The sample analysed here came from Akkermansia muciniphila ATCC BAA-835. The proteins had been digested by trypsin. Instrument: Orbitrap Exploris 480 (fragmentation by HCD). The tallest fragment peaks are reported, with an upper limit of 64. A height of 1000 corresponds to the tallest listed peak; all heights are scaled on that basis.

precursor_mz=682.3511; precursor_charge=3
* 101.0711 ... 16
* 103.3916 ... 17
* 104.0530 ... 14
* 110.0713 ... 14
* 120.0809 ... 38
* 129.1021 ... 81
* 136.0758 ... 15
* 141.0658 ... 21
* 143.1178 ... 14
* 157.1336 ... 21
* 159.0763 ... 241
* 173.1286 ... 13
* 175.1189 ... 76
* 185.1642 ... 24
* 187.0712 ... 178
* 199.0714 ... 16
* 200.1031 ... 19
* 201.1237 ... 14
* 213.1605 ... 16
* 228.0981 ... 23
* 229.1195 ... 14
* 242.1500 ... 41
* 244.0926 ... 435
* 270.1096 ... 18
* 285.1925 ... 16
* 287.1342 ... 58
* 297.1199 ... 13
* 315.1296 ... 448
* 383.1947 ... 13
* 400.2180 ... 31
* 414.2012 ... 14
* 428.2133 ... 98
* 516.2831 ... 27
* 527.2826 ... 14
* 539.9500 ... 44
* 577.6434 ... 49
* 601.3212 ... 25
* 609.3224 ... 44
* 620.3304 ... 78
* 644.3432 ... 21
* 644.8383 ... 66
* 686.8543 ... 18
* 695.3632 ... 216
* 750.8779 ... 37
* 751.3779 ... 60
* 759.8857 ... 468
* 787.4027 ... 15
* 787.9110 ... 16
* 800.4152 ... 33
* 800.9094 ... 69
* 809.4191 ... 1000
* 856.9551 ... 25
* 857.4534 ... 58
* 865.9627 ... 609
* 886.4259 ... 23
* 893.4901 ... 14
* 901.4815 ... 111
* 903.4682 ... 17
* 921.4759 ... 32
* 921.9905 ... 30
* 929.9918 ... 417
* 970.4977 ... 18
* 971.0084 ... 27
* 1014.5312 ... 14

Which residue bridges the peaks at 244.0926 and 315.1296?
Difference 71.0370, in line with alanine (A) (residue mass 71.0371).

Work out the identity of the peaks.
175.12 (y1 +R); 903.47 (y7); 516.28 (y8++ +K); 609.32 (y9++ +W); 644.84 (y10++ +A); 695.36 (y11++ +T); 759.89 (y12++ +E); 809.42 (y13++ +V); 865.96 (y14++ +I); 901.48 (y15++ +A); 601.32 (y15+++); 929.99 (y16++ +G); 620.33 (y16+++); 187.07 (b2 +DA); 244.09 (b3 +G); 315.13 (b4 +A); 428.21 (b5 +I); 527.28 (b6 +V); 1014.53 (y8-NH3); 686.85 (y11-NH3++); 750.88 (y12-H2O++); 751.38 (y12-NH3++); 800.42 (y13-H2O++); 800.91 (y13-NH3++); 856.96 (y14-H2O++); 857.45 (y14-NH3++); 921.48 (y16-NH3++); 297.12 (b4-H2O); 159.08 (a2); 287.13 (a4); 400.22 (a5); 185.16 (int(IV-CO)); 200.10 (int(AGA)); 201.12 (int(VE-CO)); 213.16 (int(IV)); 229.12 (int(VE)); 242.15 (int(GAI)); 104.05 (immonium M)

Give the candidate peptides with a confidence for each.
DAGAIVETAWKWMTGPRR
Assignment confidence: 99%